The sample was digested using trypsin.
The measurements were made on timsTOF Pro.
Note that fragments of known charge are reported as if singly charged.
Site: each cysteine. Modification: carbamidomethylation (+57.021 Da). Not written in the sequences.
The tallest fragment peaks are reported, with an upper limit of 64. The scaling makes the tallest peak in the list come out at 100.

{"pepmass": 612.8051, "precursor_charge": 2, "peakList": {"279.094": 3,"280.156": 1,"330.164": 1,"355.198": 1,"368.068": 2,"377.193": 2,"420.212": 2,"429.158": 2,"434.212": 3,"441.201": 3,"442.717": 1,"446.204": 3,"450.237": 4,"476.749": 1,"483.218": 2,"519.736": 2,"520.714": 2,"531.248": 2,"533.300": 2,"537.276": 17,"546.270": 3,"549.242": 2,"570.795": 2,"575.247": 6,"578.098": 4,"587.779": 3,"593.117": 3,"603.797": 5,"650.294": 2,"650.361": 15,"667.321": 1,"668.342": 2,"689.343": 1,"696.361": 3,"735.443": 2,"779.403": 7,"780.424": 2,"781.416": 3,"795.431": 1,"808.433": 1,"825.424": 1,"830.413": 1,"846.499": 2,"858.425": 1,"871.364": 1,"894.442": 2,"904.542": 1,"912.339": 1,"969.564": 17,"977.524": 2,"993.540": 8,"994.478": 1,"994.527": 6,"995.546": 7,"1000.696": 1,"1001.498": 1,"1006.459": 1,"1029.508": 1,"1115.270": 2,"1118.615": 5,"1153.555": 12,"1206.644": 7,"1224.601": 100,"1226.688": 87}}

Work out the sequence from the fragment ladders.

For the precursor at m/z 612.8051 in charge state 2+, the neutral mass is 1223.596 Da.

y ions in order from the C-terminus, measured from water plus a proton (19.018):
y? 450.237: +431.219 = a gap (residues unknown)
y? 537.276: +87.039 = S
y? 650.361: +113.085 = L/I
y? 779.403: +129.042 = E
y? 993.540: +214.137 = possibly L/I + T (order not shown)
y? 1153.555: +160.015 = C(+57.02)
From the last y ion to the intact peptide (MH+): 71.05 = A

b series, read from the N-terminus, beginning at a proton (1.007):
b? 446.204: +445.197 = a gap (residues unknown)
b? 575.247: +129.043 = E

Putting the steps together: AC{214.137}ELS{431.219}. This is not a full sequence. Each L may be isoleucine.

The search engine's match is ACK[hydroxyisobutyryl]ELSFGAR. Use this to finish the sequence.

214.137 Da is K[hydroxyisobutyryl], whose residues add up to 214.132.
431.219 Da is FGAR, whose residues add up to 431.228.
Total: 1223.597 Da calculated, 1223.596 Da from the precursor.

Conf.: 0.90
Peak identities: [(446.204, "b3"), (450.237, "y4"), (537.276, "y5"), (575.247, "b4"), (603.797, "parent-H2O++"), (650.361, "y6"), (779.403, "y7"), (993.540, "y8"), (1153.555, "y9"), (1224.601, "parent")]